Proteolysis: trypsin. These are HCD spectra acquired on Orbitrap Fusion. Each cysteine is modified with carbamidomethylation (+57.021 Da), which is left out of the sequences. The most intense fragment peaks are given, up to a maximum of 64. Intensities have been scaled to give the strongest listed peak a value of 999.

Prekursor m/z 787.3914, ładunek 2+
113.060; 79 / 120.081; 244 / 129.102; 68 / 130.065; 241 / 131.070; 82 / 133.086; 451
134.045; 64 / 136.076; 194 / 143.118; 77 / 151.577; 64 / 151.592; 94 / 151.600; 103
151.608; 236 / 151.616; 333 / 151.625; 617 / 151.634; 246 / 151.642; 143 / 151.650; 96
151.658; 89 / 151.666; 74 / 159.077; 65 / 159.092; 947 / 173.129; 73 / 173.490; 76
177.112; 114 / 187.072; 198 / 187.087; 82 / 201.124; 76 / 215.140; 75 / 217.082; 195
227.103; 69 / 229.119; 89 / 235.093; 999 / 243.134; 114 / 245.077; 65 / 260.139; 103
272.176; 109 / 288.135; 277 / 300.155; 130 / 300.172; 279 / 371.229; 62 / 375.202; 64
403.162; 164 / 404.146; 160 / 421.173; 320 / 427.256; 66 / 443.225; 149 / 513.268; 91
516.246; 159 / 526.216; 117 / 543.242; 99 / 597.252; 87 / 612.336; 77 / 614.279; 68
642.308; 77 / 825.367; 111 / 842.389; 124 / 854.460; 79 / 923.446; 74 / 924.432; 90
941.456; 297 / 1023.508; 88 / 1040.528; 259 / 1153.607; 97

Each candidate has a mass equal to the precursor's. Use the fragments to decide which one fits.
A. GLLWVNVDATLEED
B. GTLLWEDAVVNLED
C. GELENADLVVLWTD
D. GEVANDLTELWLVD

Candidate C. Count of matched b and y ions: 1 for A, 2 for B, 11 for C and 2 for D.

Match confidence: 99%
Marked peaks: 134.045 y1 | 159.077 a2 | 159.092 imm. W | 187.072 b2 | 201.124 int(DL-CO) | 215.140 int(EL-CO) | 217.082 y2-H2O | 229.119 int(DL) | 235.093 y2 | 243.134 int(EL) | 260.139 int(WT-CO) | 272.176 int(LW-CO) | 288.135 int(WT) | 300.155 b3 | 300.172 int(LW) | 403.162 y3-H2O | 421.173 y3 | 427.256 int(DLVV) | 516.246 y4-H2O | 526.216 b5-NH3 | 543.242 b5 | 597.252 b6-NH3 | 614.279 b6 | 825.367 b8-NH3 | 842.389 b8 | 923.446 b9-H2O | 924.432 b9-NH3 | 941.456 b9 | 1023.508 b10-NH3 | 1040.528 b10 | 1153.607 b11